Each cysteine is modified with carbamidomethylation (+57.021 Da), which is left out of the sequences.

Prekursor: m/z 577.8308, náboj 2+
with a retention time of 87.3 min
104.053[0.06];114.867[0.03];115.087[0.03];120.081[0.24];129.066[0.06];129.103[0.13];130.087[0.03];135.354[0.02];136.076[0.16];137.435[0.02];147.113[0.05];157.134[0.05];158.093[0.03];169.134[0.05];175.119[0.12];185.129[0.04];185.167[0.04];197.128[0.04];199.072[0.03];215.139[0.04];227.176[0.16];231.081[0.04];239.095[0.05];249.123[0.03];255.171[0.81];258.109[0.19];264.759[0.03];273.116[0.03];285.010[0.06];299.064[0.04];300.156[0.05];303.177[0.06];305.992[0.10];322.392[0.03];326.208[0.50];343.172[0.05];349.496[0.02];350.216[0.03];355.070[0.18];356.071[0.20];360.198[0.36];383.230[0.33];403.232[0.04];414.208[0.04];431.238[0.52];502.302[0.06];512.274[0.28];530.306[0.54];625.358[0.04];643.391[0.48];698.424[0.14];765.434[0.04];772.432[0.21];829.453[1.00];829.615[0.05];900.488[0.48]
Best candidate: [Formyl]-IIAGELVAGGAR 0.90
Elemental formula: C50H87N15O16; Matched intensity: 75%; Protein match: Ferredoxin/flavodoxin oxidoreductase,alpha subunit (CD630_01160, Q18CK8); Protein positions: 348-359; Protein's organism: Clostridioides difficile; Measured neutral mass: 1153.647 Da; Order not shown by the fragments: I1-I2, G10-A11
Fragment assignments: AG internal = 129.066 | IA-CO internal = 157.134 | y1-NH3 = 158.093 | y1 = 175.119 | IA internal = 185.129 | a2 = 227.176 | b2 = 255.171 | AGE internal = 258.109 | GEL internal = 300.156 | y3 = 303.177 | b3 = 326.208 | y4-NH3 = 343.172 | y4 = 360.198 | b4 = 383.230 | y5-NH3 = 414.208 | y5 = 431.238 | b5 = 512.274 | y6 = 530.306 | b6 = 625.358 | y7 = 643.391 | y8 = 772.432 | y9 = 829.453 | y10 = 900.488

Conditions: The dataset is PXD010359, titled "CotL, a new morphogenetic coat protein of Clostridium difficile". The sample was obtained from Clostridioides difficile 630. Conditions of this sample: strain: 630; material: spores; extract: total spore proteins, urea 8 M. Proteolysis: trypsin. Peptides were fragmented with HCD and the spectra were recorded on Q Exactive HF.